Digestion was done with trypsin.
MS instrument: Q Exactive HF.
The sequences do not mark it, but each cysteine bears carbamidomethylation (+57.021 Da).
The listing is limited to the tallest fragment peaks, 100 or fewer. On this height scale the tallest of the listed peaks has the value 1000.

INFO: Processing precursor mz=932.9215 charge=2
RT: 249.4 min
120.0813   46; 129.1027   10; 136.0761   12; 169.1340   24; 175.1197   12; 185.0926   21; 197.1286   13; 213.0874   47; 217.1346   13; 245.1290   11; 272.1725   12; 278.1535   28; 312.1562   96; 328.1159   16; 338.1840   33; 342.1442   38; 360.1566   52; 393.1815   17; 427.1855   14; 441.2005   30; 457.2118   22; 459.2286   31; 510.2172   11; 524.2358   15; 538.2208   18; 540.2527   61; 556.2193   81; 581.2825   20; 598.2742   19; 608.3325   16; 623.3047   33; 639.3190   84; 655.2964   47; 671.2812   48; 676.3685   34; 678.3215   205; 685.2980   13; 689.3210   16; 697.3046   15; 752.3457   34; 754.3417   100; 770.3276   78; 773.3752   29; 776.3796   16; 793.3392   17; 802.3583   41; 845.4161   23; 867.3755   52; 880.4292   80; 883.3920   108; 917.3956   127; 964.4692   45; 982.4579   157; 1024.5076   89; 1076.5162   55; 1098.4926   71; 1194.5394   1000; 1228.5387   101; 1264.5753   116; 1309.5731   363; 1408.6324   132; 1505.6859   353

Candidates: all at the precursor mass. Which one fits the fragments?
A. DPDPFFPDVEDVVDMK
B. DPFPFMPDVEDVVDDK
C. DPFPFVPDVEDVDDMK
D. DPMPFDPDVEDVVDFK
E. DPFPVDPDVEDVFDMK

Candidate E.

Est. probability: 0.99
Fragment matches:
* 278.1535 = y2
* 393.1815 = y3
* 540.2527 = y4
* 639.3190 = y5
* 754.3417 = y6
* 1194.5394 = y10
* 1309.5731 = y11
* 655.2964 = y11 2+
* 1408.6324 = y12
* 1505.6859 = y13
* 213.0874 = b2
* 360.1566 = b3
* 457.2118 = b4
* 883.3920 = b8
* 982.4579 = b9
* 129.1027 = y1-H2O
* 342.1442 = b3-H2O
* 185.0926 = a2
* 169.1340 = int PV-CO
* 197.1286 = int PV
* 217.1346 = int PF-CO
* 245.1290 = int PF
* 312.1562 = int PVD
* 328.1159 = int DPD
* 427.1855 = int VDPD
* 441.2005 = int PDVE
* 459.2286 = int FPVD
* 524.2358 = int PVDPD
* 623.3047 = int PVDPDV
* 120.0813 = F immonium